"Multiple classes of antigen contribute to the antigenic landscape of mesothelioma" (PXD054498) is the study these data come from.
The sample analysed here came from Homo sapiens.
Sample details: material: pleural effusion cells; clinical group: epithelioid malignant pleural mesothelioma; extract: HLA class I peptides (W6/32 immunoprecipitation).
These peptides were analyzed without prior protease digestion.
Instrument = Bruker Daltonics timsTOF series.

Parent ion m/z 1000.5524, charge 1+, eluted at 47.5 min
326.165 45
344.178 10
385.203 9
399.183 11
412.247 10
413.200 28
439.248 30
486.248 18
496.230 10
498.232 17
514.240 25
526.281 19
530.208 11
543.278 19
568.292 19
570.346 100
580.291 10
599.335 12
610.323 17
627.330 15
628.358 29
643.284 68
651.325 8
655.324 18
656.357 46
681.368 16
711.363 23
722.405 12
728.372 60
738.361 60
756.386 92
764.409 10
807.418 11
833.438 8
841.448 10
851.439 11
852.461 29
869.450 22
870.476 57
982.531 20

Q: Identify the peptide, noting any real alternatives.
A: LETSPDILL, 0.95

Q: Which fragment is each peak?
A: y5 570.35 | b3 +LET 344.18 | b6 +SPD 643.28 | b7 +I 756.39 | b8 +L 869.45 | b4-18 413.20 | b7-18 738.36 | b8-18 851.44 | a7 728.37 | a8 841.45 | prec-18 982.53 | internal-PDI 326.17 | internal-PDIL 439.25

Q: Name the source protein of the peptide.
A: Polypeptide N-acetylgalactosaminyltransferase 12 (GALNT12, Q8IXK2), residues 160 to 168.

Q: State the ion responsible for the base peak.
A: The annotation at m/z 570.346 is y5, which stands for the last 5 residues (PDILL), charge 1+.